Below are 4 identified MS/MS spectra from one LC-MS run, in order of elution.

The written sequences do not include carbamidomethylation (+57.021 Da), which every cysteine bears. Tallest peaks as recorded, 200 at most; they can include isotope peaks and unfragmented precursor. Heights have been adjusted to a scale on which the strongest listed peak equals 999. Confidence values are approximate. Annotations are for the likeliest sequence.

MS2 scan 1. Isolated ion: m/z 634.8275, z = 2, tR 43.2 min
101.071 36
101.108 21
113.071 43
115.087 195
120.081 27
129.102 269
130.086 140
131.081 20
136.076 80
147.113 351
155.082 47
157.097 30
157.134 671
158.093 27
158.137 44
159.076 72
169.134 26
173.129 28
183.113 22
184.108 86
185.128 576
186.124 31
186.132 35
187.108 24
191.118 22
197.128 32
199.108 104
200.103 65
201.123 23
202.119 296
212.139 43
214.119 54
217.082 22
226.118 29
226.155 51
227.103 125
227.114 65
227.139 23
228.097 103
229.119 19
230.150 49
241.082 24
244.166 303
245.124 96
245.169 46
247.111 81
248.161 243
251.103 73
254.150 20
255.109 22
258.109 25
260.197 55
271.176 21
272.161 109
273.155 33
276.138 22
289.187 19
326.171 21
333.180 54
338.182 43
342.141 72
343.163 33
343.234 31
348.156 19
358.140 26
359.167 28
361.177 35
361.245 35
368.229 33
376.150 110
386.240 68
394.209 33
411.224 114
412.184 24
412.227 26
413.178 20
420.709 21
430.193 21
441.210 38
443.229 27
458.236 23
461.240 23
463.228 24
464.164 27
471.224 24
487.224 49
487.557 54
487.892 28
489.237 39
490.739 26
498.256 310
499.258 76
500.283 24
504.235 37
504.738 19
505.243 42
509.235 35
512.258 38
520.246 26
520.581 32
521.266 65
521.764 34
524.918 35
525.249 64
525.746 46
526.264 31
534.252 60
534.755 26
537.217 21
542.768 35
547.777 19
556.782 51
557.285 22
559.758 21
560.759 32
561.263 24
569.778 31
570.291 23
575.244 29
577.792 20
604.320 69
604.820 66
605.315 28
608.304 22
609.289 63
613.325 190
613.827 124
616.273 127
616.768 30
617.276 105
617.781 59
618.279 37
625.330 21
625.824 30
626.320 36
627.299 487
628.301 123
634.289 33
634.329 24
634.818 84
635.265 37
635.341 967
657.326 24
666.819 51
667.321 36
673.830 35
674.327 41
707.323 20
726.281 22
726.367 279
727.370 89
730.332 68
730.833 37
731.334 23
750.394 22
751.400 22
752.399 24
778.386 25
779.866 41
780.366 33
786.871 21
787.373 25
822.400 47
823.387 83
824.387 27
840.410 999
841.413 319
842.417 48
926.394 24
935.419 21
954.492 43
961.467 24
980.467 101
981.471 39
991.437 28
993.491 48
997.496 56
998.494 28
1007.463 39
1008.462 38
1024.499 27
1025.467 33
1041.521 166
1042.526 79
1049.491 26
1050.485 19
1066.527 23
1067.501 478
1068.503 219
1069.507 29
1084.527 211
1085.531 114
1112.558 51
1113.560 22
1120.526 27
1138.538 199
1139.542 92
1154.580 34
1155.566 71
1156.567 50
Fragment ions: 147.113 = y1 +K, 248.161 = y2 +T, 411.224 = y3 +Y, 498.256 = y4 +S, 627.299 = y5 +E, 726.367 = y6 +V, 840.410 = y7 +N, 420.709 = y7^2, 997.496 = y8 +R[Deamidated], 1084.527 = y9 +S, 542.768 = y9^2, 1155.566 = y10 +A, 185.128 = b2 +LA, 272.161 = b3 +S, 129.102 = y1-18, 130.086 = y1-17, 230.150 = y2-18, 609.289 = y5-18, 822.400 = y7-18, 823.387 = y7-17, 980.467 = y8-17, 490.739 = y8-17^2, 1066.527 = y9-18, 1067.501 = y9-17, 534.252 = y9-17^2, 1138.538 = y10-17, 569.778 = y10-17^2, 254.150 = b3-18, 526.264 = b5-17, 625.330 = b6-17, 157.134 = a2, 244.166 = a3, 625.824 = p-18^2, 626.320 = p-17^2, 131.081 = AS-28 internal, 159.076 = AS internal, 186.124 = NV-28 internal, 201.123 = VE-28 internal, 214.119 = NV internal, 217.082 = ES internal, 227.114 = SR[Deamidated]-18 internal, 229.119 = VE internal, 245.124 = SR[Deamidated] internal, 251.103 = SY internal, 343.163 = NVE internal, 359.167 = SR[Deamidated]N internal, 430.193 = NVES internal, 458.236 = SR[Deamidated]NV internal, 101.108 = immonium K, 136.076 = immonium Y, 158.137 = a2 iso1, 186.132 = b2 iso1, 245.169 = a3 iso1, 412.227 = y3 iso1, 499.258 = y4 iso1, 534.755 = y9-17^2 iso1, 628.301 = y5 iso1, 727.370 = y6 iso1, 824.387 = y7-17 iso1, 841.413 = y7 iso1, 842.417 = y7 iso2, 981.471 = y8-17 iso1, 998.494 = y8 iso1, 1068.503 = y9-17 iso1, 1069.507 = y9-17 iso2, 1085.531 = y9 iso1, 1139.542 = y10-17 iso1, 1156.567 = y10 iso1
What it could be:
1. LASR[Deamidated]NVESYTK [99%]

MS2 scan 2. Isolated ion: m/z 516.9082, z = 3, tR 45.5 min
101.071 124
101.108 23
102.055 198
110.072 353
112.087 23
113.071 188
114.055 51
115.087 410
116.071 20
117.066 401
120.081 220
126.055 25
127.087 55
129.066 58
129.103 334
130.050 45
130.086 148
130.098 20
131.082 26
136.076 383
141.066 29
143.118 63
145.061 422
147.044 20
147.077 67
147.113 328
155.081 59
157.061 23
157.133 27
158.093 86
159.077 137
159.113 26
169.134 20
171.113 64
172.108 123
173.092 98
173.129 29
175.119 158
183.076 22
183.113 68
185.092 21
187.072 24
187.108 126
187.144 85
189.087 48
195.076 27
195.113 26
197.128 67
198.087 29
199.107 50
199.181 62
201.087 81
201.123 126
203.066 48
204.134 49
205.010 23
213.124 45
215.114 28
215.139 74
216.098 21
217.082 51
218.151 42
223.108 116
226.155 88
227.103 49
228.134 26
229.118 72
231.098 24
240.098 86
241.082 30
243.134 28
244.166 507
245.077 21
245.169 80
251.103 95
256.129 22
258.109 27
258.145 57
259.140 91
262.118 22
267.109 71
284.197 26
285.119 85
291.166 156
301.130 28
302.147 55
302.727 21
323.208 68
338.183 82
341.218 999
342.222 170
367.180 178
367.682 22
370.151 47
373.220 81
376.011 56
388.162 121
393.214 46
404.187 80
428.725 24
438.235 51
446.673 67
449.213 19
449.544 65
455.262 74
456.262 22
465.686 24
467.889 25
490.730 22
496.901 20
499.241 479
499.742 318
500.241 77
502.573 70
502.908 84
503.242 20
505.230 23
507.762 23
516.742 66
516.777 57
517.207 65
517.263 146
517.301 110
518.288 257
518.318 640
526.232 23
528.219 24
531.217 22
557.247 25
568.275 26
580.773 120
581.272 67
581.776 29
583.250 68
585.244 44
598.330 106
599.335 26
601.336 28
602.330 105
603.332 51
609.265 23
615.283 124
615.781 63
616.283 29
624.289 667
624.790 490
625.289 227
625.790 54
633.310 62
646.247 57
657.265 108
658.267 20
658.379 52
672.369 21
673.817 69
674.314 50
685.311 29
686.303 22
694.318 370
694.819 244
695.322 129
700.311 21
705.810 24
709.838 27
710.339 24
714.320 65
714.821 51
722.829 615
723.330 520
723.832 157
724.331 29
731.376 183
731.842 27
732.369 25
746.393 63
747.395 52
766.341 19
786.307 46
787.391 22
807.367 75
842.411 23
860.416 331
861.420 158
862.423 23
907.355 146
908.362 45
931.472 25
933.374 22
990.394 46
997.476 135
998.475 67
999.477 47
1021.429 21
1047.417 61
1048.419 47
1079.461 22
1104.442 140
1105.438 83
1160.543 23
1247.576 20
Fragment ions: 147.113 = y1 +K, 244.166 = y2 +P, 341.218 = y3 +P, 171.113 = y3^2, 455.262 = y4 +N, 228.134 = y4^2, 602.330 = y5 +F, 731.376 = y6 +E, 860.416 = y7 +E, 997.476 = y8 +H, 499.241 = y8^2, 1160.543 = y9 +Y, 580.773 = y9^2, 1247.576 = y10 +S, 624.289 = y10^2, 145.061 = b2 +SG, 302.147 = b3 +R[Deamidated], 129.103 = y1-18, 130.086 = y1-17, 226.155 = y2-18, 323.208 = y3-18, 438.235 = y4-17, 842.411 = y7-18, 490.730 = y8-17^2, 615.283 = y10-18^2, 694.318 = y11-17^2, 722.829 = y12-17^2, 285.119 = b3-17, 465.686 = b8-17^2, 117.066 = a2, 195.113 = PP internal, 215.114 = GR[Deamidated] internal, 223.108 = SY-28 internal, 251.103 = SY internal, 262.118 = FN internal, 267.109 = HE internal, 301.130 = YH internal, 370.151 = SYH-18 internal, 388.162 = SYH internal, 517.207 = SYHE internal, 101.108 = immonium K, 102.055 = immonium E, 110.072 = immonium H, 120.081 = immonium F, 136.076 = immonium Y, 245.169 = y2 iso1, 342.222 = y3 iso1, 456.262 = y4 iso1, 499.742 = y8^2 iso1, 500.241 = y8^2 iso2, 581.272 = y9^2 iso1, 581.776 = y9^2 iso2, 603.332 = y5 iso1, 615.781 = y10-18^2 iso1, 616.283 = y10-18^2 iso2, 624.790 = y10^2 iso1, 625.289 = y10^2 iso2, 625.790 = y10^2 iso3, 694.819 = y11-17^2 iso1, 695.322 = y11-17^2 iso2, 723.330 = y12-17^2 iso1, 723.832 = y12-17^2 iso2, 724.331 = y12-17^2 iso3, 861.420 = y7 iso1, 862.423 = y7 iso2, 998.475 = y8 iso1, 999.477 = y8 iso2
What it could be:
1. SGR[Deamidated]SYHEEFNPPK [90%]

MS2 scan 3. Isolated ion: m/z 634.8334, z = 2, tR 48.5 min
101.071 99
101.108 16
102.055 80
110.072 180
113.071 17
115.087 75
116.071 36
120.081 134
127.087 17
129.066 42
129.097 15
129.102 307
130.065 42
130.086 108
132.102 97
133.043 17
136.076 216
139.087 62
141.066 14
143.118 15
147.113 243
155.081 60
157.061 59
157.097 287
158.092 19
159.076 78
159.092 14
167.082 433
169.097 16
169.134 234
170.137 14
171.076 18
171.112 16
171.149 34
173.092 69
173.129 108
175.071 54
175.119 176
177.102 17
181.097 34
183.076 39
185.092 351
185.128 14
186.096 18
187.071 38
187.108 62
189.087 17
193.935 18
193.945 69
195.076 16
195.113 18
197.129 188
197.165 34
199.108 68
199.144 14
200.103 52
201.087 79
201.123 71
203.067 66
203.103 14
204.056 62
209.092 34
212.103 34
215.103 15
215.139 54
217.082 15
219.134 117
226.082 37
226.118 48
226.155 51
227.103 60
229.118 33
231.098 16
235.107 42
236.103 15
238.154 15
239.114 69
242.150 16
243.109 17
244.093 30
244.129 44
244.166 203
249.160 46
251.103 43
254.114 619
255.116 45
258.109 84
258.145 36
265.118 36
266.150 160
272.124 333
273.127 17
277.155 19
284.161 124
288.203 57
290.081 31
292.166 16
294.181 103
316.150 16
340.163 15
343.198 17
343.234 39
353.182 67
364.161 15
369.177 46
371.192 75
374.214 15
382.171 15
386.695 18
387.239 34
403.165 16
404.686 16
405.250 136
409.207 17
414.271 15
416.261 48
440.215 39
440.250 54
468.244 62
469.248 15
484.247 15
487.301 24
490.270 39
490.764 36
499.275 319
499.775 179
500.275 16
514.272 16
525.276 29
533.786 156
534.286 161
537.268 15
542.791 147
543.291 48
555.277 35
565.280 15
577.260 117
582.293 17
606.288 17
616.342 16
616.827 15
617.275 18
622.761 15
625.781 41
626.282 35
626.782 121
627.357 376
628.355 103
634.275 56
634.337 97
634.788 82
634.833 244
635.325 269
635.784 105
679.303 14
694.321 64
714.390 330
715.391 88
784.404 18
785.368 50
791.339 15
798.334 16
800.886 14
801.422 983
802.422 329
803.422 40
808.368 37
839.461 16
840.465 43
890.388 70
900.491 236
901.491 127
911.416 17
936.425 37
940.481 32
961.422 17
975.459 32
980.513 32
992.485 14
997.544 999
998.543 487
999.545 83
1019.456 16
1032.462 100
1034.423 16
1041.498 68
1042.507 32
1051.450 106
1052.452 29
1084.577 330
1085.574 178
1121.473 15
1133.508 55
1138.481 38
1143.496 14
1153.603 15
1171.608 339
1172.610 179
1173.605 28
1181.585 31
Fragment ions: 175.119 = y1 +R, 288.203 = y2 +L, 416.261 = y3 +Q, 627.357 = y5 +PN, 714.390 = y6 +S, 801.422 = y7 +S, 900.491 = y8 +V, 997.544 = y9 +P, 499.275 = y9^2, 1084.577 = y10 +S, 542.791 = y10^2, 1171.608 = y11 +S, 185.092 = b2 +PS, 272.124 = b3 +S, 369.177 = b4 +P, 468.244 = b5 +V, 555.277 = b6 +S, 158.092 = y1-17, 980.513 = y9-17, 490.270 = y9-18^2, 490.764 = y9-17^2, 533.786 = y10-18^2, 1153.603 = y11-18, 167.082 = b2-18, 254.114 = b3-18, 537.268 = b6-18, 157.097 = a2, 244.129 = a3, 440.250 = a5, 634.833 = p^2, 157.061 = SS-18 internal, 169.097 = VS-18 internal, 169.134 = PV-28 internal, 175.071 = SS internal, 187.108 = VS internal, 197.129 = PV internal, 212.103 = PN internal, 242.150 = QL internal, 243.109 = NQ internal, 266.150 = SPV-18 internal, 284.161 = SPV internal, 340.163 = PNQ internal, 371.192 = SSPV internal, 101.071 = immonium Q, 170.137 = PV-28 internal iso1, 186.096 = b2 iso1, 255.116 = b3-18 iso1, 273.127 = b3 iso1, 469.248 = b5 iso1, 499.775 = y9^2 iso1, 500.275 = y9^2 iso2, 534.286 = y10-18^2 iso1, 543.291 = y10^2 iso1, 628.355 = y5 iso1, 715.391 = y6 iso1, 802.422 = y7 iso1, 803.422 = y7 iso2, 901.491 = y8 iso1, 998.543 = y9 iso1, 999.545 = y9 iso2, 1085.574 = y10 iso1, 1172.610 = y11 iso1, 1173.605 = y11 iso2
What it could be:
1. PSSPVSSPNQLR [99%]

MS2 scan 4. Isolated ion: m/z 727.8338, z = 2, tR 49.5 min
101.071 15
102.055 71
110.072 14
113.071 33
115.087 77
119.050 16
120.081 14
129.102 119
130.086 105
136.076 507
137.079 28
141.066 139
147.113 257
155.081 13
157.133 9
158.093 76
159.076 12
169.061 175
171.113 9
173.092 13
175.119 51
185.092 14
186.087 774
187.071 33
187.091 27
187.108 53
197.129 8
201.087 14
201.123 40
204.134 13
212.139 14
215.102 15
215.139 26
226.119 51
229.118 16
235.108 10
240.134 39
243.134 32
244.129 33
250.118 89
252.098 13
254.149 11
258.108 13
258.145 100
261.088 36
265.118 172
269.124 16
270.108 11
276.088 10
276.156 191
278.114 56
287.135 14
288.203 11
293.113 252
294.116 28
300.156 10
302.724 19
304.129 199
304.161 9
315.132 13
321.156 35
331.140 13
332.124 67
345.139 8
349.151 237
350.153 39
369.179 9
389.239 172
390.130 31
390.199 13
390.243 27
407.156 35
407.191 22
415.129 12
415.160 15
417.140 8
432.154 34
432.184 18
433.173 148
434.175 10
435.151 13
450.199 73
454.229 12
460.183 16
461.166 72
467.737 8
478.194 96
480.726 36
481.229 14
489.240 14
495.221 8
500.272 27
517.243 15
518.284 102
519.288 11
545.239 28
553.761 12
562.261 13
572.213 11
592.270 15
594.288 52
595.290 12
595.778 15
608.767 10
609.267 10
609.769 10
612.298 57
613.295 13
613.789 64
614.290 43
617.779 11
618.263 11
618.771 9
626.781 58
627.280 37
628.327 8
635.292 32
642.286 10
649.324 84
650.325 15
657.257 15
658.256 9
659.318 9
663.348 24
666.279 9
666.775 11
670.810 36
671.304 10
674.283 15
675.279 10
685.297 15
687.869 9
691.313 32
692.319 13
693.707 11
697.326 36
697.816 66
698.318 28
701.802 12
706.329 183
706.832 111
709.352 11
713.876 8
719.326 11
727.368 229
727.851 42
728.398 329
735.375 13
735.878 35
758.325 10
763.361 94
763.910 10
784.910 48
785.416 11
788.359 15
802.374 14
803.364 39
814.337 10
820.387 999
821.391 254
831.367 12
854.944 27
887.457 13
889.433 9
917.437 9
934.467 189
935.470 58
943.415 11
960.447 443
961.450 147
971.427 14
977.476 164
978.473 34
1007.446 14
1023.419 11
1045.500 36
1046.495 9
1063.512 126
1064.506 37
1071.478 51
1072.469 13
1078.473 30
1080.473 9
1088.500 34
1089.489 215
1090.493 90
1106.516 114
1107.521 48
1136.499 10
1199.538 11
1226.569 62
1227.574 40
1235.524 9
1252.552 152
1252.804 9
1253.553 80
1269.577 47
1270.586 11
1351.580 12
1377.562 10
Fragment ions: 147.113 = y1 +K, 276.156 = y2 +E, 389.239 = y3 +L, 518.284 = y4 +E, 649.324 = y5 +M, 763.361 = y6 +N, 820.387 = y7 +G, 977.476 = y8 +R[Deamidated], 489.240 = y8^2, 1106.516 = y9 +E, 553.761 = y9^2, 1269.577 = y10 +Y, 635.292 = y10^2, 186.087 = b2 +AN, 349.151 = b3 +Y, 478.194 = b4 +E, 129.102 = y1-18, 130.086 = y1-17, 258.145 = y2-18, 500.272 = y4-18, 802.374 = y7-18, 803.364 = y7-17, 960.447 = y8-17, 480.726 = y8-17^2, 1088.500 = y9-18, 1089.489 = y9-17, 1252.552 = y10-17, 626.781 = y10-17^2, 169.061 = b2-17, 331.140 = b3-18, 332.124 = b3-17, 460.183 = b4-18, 461.166 = b4-17, 158.093 = a2, 321.156 = a3, 450.199 = a4, 719.326 = p-17^2, 215.139 = EL-28 internal, 243.134 = EL internal, 250.118 = NY-28 internal, 261.088 = ME internal, 265.118 = YE-28 internal, 269.124 = ER[Deamidated]-18 internal, 278.114 = NY internal, 287.135 = ER[Deamidated] internal, 293.113 = YE internal, 407.156 = NYE internal, 432.154 = GNME internal, 102.055 = immonium E, 136.076 = immonium Y, 137.079 = immonium Y iso1, 187.091 = b2 iso1, 294.116 = YE internal iso1, 350.153 = b3 iso1, 390.243 = y3 iso1, 481.229 = y8-17^2 iso1, 519.288 = y4 iso1, 627.280 = y10-17^2 iso1, 650.325 = y5 iso1, 821.391 = y7 iso1, 961.450 = y8-17 iso1, 978.473 = y8 iso1, 1090.493 = y9-17 iso1, 1107.521 = y9 iso1, 1253.553 = y10-17 iso1, 1270.586 = y10 iso1
What it could be:
1. ANYER[Deamidated]GNMELEK [99%]

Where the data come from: The specimen is from Homo sapiens. Recorded for this sample: material: saliva; clinical group: healthy; fraction: 7. Digest: trypsin. Which fragmentation method? HCD.